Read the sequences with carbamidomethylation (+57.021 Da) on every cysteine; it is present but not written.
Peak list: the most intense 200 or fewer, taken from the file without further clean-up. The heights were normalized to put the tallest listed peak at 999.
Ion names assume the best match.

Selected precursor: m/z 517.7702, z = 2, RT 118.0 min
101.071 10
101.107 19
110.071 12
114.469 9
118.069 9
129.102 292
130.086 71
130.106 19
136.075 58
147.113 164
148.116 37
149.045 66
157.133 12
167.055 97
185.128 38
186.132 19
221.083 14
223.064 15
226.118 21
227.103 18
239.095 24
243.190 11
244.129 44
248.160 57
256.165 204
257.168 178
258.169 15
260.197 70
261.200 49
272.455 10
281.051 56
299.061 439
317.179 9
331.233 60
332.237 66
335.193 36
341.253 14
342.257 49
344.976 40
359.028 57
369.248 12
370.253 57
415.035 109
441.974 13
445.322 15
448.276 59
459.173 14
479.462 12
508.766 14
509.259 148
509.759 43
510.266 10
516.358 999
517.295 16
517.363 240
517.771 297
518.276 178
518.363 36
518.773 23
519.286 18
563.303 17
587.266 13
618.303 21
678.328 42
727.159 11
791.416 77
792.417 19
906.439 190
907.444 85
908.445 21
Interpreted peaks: 147.113: y1 +K, 248.160: y2 +T, 335.193: y3 +S, 448.276: y4 +I, 563.303: y5 +D, 678.328: y6 +D, 791.416: y7 +L, 906.439: y8 +D, 244.129: b2 +KD, 587.266: b5 +LDD, 129.102: y1-H2O, 130.086: y1-NH3, 317.179: y3-H2O, 226.118: b2-H2O, 227.103: b2-NH3, 101.107: a1, 508.766: prec-H2O^2, 509.259: prec-NH3^2, 517.771: prec^2, 459.173: int DLDD, 130.106: y1-H2O isotope, 148.116: y1 isotope, 509.759: prec-NH3^2 isotope, 518.276: prec^2 isotope, 518.773: prec^2 2nd isotope, 792.417: y7 isotope, 907.444: y8 isotope, 908.445: y8 2nd isotope
Candidate: KDLDDISTK (99%)
Formula: C43H75N11O18; Mass error: -3.2 ppm; Bonds covered: 8 of 8; Precursor neutral mass: 1033.526 Da

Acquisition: This sample is of Homo sapiens origin. Conditions of this sample: extract: multidrug inhibitor bead kinase enrichment; method: 2 m monolithic silica-C18 column, Q Exactive. The peptides come from proteins digested with trypsin. Frag. method: HCD.